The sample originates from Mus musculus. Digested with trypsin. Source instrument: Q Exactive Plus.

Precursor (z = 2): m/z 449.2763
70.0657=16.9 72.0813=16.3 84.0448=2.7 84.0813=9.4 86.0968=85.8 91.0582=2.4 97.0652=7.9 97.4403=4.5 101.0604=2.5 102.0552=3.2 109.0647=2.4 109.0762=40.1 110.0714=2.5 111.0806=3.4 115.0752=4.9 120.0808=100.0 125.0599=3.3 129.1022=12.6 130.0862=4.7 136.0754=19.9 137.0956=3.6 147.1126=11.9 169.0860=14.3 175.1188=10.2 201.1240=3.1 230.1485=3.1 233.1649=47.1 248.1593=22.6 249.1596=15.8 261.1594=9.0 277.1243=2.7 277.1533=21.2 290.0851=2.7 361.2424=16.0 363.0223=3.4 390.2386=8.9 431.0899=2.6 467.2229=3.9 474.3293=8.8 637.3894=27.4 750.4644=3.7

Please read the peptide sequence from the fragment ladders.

The neutral mass calculated from the precursor m/z 449.2763 and charge 2+ is 896.538 Da.

With water plus a proton (19.018) as the starting point, the y ladder from the C-terminus reads:
y1 147.1126: +128.0948 = K
y2 248.1593: +101.0467 = T
y3 361.2424: +113.0831 = L/I
y4 474.3293: +113.0869 = L/I
y5 637.3894: +163.0601 = Y
y6 750.4644: +113.0750 = L/I
The last y ion falls 147.08 short of MH+, which corresponds to F

So the match is FLYIITK, and its mass works out to 896.537 Da. The mass differences alone cannot distinguish L from I.

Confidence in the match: 0.98
Fragment matches: immonium K-NH3 at 84.0813 | immonium L/I at 86.0968 | immonium F at 120.0808 | y1-H2O at 129.1022 | y1-NH3 at 130.0862 | immonium Y at 136.0754 | y1 at 147.1126 | y2-H2O at 230.1485 | a2 at 233.1649 | y2 at 248.1593 | internal LY-CO at 249.1596 | b2 at 261.1594 | internal LY at 277.1533 | y3 at 361.2424 | internal LYI at 390.2386 | y4 at 474.3293 | y5 at 637.3894 | y6 at 750.4644